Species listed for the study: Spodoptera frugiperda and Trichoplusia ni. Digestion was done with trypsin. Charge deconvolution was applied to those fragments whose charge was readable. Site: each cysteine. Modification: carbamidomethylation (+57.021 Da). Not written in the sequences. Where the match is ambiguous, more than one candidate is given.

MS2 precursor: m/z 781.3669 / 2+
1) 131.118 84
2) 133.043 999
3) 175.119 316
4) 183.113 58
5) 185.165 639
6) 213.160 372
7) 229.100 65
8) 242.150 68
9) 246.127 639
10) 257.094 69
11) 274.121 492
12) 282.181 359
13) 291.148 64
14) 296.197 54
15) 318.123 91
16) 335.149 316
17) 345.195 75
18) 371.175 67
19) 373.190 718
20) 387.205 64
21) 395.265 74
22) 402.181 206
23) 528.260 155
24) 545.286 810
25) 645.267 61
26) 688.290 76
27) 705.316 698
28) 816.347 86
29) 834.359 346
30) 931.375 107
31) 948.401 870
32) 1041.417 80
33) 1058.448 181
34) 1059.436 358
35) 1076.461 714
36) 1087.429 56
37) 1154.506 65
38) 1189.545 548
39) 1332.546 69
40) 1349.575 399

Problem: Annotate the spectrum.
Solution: 175.119 y1, 335.149 y2, 545.286 y4, 705.316 y5, 834.359 y6, 948.401 y7, 1076.461 y8, 1189.545 y9, 1349.575 y10, 213.160 b2, 373.190 b3, 318.123 y2-NH3, 528.260 y4-NH3, 688.290 y5-NH3, 816.347 y6-H2O, 931.375 y7-NH3, 1058.448 y8-H2O, 1059.436 y8-NH3, 1332.546 y10-NH3, 185.165 a2, 345.195 a3, 242.150 internal LQ, 246.127 internal LC-CO, 274.121 internal LC, 371.175 internal CPI, 387.205 internal LCL, 402.181 internal CLQ, 133.043 immonium C(cam)

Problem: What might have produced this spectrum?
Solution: VLCLQNECPICR (high, 99%)